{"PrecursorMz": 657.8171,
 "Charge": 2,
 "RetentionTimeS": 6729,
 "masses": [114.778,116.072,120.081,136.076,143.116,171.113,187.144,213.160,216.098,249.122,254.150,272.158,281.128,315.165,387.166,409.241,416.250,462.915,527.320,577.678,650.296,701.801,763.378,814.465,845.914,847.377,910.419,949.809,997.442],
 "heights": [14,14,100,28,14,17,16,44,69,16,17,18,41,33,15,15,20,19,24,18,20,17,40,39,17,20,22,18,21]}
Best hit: IGFSM(ox)ITDAESK (probable, 90%)
Chemical formula: C56H91N13O21S; Theoretical neutral mass: 1313.6173 Da; Explained intensity: 31%; Bonds covered: 5 of 11; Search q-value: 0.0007; Protein: Cysteine synthase (LOC112274661, A9SEU2); Location: 123-134
Explained peaks: 120.081 (imm. F); 763.378 (y7); 910.419 (y8); 997.442 (y9); 650.296 (y6); 171.113 (b2); 143.116 (a2)

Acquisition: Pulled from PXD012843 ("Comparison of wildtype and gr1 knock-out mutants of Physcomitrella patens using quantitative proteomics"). Origin (species): Physcomitrium patens. 15N metabolic labelling of protonema, mill homogenisation, SDS extraction, FASP tryptic digestion; nanoLC C18 50 cm gradient on Q Exactive Plus, positive mode, top-12 HCD data-dependent acquisition. Sample details: material: protonema; treatment: high light; time: 1 h; mixed genotypes: wild type background (plastid roGFP2 sensor line) and gr1 knockout. Proteins were cut into peptides with trypsin. Fragmentation was carried out by HCD.